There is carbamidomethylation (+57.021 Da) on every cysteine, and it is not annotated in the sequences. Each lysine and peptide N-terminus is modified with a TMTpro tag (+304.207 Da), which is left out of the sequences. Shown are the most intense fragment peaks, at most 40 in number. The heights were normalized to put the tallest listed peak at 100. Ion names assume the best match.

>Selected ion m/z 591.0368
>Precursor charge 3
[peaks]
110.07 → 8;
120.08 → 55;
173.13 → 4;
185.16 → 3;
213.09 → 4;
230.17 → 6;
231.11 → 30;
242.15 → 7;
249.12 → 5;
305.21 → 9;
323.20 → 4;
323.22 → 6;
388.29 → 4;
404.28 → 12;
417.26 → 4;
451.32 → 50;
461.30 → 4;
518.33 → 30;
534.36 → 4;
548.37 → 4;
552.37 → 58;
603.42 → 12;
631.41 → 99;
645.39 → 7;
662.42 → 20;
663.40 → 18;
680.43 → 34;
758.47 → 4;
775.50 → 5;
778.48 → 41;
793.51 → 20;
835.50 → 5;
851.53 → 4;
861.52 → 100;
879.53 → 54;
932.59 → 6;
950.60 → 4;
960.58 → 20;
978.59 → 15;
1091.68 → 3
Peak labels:
y1 +K: 451.32
y2 +T: 552.37
y3 +Q: 680.43
y4 +I: 793.51
b1 +V: 404.28
b2 +G: 461.30
b3 +G: 518.33
b4 +I: 631.41
b5 +F: 778.48
b6 +T: 879.53
b7 +V: 978.59
b8 +I: 1091.68
y2-H2O: 534.36
y3-H2O: 662.42
y3-NH3: 663.40
y4-H2O: 775.50
b6-H2O: 861.52
b7-H2O: 960.58
a4: 603.42
a6: 851.53
a7: 950.60
internal-FT-H2O: 231.11
internal-IQ: 242.15
internal-FT: 249.12
imm. F: 120.08
cleaved tag: 305.21
What it could be: {"VGGIFTVIQTK": "99%"}
Precursor error: -0.8 ppm
Matched intensity: 91%
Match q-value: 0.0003
Stretches of unproven order: none

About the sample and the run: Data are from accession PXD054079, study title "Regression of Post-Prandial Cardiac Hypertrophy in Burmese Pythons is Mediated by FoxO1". Origin (species): Python bivittatus. Conditions of this sample: material: heart ventricle tissue; mixed: pooled feeding timepoints (TMT multiplex). Proteolysis: trypsin. The experiment used Q Exactive HF-X as its mass spectrometer. Charge deconvolution was applied to those fragments whose charge was readable.